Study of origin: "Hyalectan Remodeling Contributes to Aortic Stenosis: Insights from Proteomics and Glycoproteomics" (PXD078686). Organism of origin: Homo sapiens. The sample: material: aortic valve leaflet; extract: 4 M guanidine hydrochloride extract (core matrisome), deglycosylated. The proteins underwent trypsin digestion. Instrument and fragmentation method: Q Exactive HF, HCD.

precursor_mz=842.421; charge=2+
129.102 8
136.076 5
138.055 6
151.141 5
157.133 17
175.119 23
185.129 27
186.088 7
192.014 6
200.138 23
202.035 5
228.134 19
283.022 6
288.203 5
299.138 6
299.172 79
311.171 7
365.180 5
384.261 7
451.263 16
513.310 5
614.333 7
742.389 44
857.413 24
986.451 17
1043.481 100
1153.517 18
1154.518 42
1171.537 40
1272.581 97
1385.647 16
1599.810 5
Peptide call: LANLTQGEDQYYLR
Confidence in the match: very high, 99%
Other contenders: none in contention
PTMs: none | Molecular formula: C74H114N20O25 | Calculated mass: 1682.8264 Da | Explained intensity: 90% | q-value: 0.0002 | Source protein: Clusterin (CLU, P10909)
What each peak is:
m/z 136.076: imm Y
m/z 157.133: a2
m/z 175.119: y1
m/z 185.129: b2
m/z 186.088: AN internal
m/z 200.138: NL-28 internal
m/z 228.134: NL internal
m/z 288.203: y2
m/z 299.172: b3
m/z 451.263: y3
m/z 513.310: b5
m/z 614.333: y4
m/z 742.389: y5
m/z 857.413: y6
m/z 986.451: y7
m/z 1043.481: y8
m/z 1153.517: y9-18
m/z 1154.518: y9-17
m/z 1171.537: y9
m/z 1272.581: y10
m/z 1385.647: y11